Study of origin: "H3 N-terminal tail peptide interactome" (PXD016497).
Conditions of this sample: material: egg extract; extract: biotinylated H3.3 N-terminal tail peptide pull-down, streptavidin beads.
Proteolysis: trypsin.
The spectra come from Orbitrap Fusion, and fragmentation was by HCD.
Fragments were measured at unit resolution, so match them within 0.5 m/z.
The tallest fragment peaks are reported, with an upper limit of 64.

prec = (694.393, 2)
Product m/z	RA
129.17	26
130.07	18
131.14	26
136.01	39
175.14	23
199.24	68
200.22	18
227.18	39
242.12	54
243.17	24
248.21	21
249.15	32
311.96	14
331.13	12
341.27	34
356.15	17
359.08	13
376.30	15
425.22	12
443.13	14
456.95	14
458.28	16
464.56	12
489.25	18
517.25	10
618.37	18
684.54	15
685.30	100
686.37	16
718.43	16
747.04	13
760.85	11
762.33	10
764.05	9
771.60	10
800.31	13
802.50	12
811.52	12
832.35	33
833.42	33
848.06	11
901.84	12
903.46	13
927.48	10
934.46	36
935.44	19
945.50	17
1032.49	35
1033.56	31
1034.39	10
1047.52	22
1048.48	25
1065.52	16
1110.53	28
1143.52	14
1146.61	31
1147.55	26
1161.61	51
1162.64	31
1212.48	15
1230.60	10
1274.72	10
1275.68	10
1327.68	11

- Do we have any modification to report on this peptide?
  Modifications to report: none.

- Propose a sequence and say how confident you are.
  ILESLNTQLQTK [0.99]

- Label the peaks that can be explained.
  * 248.21 = y2
* 376.30 = y3
* 489.25 = y4
* 718.43 = y6
* 832.35 = y7
* 945.50 = y8
* 1032.49 = y9
* 1161.61 = y10
* 1274.72 = y11
* 227.18 = b2
* 356.15 = b3
* 443.13 = b4
* 771.60 = b7
* 129.17 = y1-H2O
* 927.48 = y8-H2O
* 1143.52 = y10-H2O
* 425.22 = b4-H2O
* 199.24 = a2
* 685.30 = precursor-H2O^2+
* 1162.64 = y10 isotope
* 1275.68 = y11 isotope

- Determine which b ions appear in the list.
  b2, b3, b4 and b7.

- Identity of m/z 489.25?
  m/z: 489.25 | Ion: y4 | Description: the last 4 residues (LQTK), charge 1+

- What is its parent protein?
  Prefoldin subunit 2 (LOC108700410, A0A1L8F506), residues 118 to 129.